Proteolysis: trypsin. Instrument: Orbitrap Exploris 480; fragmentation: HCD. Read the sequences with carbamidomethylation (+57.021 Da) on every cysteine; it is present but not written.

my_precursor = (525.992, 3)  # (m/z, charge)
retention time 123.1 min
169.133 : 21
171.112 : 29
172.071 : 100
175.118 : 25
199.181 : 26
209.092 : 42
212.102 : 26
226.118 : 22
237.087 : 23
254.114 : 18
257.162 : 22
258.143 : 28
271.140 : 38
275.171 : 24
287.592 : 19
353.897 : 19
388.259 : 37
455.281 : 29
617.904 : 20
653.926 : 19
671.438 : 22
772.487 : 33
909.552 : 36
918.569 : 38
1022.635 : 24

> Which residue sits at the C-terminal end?
Lysine (K)

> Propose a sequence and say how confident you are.
1. NGVAVILHTVAILQK (99%)

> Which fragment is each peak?
171.112 = int VA | 172.071 = b2 | 254.114 = b3-NH3 | 257.162 = y2-H2O | 258.143 = y2-NH3 | 271.140 = b3 | 275.171 = y2 | 388.259 = y3 | 455.281 = y8++ | 617.904 = y11++ | 671.438 = y6 | 772.487 = y7 | 909.552 = y8 | 1022.635 = y9